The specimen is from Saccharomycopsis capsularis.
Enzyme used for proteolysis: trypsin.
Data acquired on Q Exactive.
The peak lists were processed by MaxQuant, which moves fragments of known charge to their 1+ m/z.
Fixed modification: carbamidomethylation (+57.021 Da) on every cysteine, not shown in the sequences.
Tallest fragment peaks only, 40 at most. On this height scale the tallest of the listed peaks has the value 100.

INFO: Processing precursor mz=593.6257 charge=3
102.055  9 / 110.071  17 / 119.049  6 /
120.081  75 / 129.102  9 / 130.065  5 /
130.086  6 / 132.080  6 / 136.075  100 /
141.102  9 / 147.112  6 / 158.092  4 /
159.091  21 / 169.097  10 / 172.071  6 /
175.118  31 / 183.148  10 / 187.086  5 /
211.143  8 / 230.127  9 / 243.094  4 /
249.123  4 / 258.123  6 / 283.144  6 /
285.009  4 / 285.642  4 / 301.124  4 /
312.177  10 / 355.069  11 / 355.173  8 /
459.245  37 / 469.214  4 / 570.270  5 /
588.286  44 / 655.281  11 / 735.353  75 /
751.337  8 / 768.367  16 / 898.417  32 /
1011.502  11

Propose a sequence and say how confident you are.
{"LPAWNGELYFEFHR": "firm, 99%"}

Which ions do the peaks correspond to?
175.12 (y1); 312.18 (y2); 459.25 (y3); 230.13 (y3(2+)); 588.29 (y4); 735.35 (y5); 898.42 (y6); 1011.50 (y7); 211.14 (b2); 768.37 (b7); 158.09 (y1-NH3); 570.27 (y4-H2O); 285.64 (y4-H2O(2+)); 751.34 (b7-NH3); 183.15 (a2); 141.10 (PA-CO internal); 169.10 (PA internal); 172.07 (NG internal); 258.12 (AW internal); 355.17 (PAW internal); 469.21 (PAWN internal); 655.28 (PAWNGE internal); 102.06 (immonium E); 110.07 (immonium H); 120.08 (immonium F); 136.08 (immonium Y); 159.09 (immonium W)

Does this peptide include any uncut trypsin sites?
No.

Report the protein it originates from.
Alpha-mannosidase (DASC09_052720, A0AAV5QSU6, Saccharomycopsis crataegensis), residues 563 to 576.

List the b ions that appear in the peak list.
b2 and b7.